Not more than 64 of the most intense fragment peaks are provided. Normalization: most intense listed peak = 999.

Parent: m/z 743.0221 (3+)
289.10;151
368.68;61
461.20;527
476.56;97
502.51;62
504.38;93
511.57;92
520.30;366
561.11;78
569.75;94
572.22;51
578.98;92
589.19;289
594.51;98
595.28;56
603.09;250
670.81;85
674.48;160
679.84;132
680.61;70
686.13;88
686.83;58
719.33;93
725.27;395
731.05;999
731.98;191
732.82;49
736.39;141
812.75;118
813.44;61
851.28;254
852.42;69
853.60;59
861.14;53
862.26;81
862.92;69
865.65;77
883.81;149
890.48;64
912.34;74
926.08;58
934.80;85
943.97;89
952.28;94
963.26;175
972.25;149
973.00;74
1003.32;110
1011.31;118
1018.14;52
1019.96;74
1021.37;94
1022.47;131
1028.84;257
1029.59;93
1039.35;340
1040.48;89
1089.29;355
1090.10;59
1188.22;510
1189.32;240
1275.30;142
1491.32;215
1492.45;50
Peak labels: 289.10: y2; 461.20: y4; 589.19: y5; 736.39: y6; 368.68: y6^2+; 851.28: y7; 952.28: y8; 476.56: y8^2+; 1039.35: y9; 520.30: y9^2+; 569.75: y10^2+; 812.75: y14^2+; 862.26: y15^2+; 943.97: y16^2+; 972.25: y17^2+; 1028.84: y18^2+; 603.09: b6; 861.14: b8; 1089.29: b10; 1188.22: b11; 594.51: b11^2+; 1275.30: b12; 883.81: b16^2+; 912.34: b17^2+; 572.22: y5-17; 1021.37: y9-18; 934.80: y16-18^2+; 963.26: y17-18^2+; 1019.96: y18-18^2+; 679.84: b13-18^2+; 852.42: y7 isotope; 1040.48: y9 isotope; 1090.10: b10 isotope; 1189.32: b11 isotope
Top hit: GILGYVEEDLVSTDFQGDNR, 99%
Mods: none
Calculated mass: 2226.0441 Da
Share of listed intensity explained: 60%
Bonds covered: 15 of 19
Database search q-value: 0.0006
Precursor neutral mass: 2226.044 Da
Order not fixed by the main ion series: G1-I2, D9-L10, N19-R20

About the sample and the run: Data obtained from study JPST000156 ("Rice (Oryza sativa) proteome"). Taxon: Oryza sativa. Sample details: material: undifferentiated cultured cells; extract: tryptic digest. Protease: trypsin. Instrument of acquisition: LTQ Orbitrap. Expect fragment mass errors of up to 0.5 m/z.